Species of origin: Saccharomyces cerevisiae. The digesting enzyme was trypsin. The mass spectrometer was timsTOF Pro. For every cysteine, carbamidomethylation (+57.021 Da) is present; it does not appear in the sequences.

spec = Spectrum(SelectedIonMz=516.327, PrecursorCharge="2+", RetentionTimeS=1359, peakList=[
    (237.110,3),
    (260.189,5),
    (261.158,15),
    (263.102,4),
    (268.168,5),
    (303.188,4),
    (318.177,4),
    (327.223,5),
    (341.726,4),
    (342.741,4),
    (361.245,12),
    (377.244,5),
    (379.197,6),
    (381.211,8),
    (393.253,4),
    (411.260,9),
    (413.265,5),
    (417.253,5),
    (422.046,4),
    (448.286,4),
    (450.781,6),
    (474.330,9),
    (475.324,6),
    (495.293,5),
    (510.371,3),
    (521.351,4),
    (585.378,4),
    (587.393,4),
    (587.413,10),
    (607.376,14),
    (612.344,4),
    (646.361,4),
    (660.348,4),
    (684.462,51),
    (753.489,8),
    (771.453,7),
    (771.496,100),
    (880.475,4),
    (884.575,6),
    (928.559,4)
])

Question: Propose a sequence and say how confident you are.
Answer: FLSPLLTLK
Conf.: 0.99
Competing matches: none close

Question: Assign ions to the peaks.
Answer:
mz,ion
261.158,b2
342.741,y6^2
361.245,y3
377.244,y7-H2O^2
411.260,LSPL internal
474.330,y4
587.413,y5
684.462,y6
753.489,y7-H2O
771.496,y7
884.575,y8

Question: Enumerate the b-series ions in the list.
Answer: b2.

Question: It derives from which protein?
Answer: Protein NNF2 (NNF2, P53253), residues 712 to 720.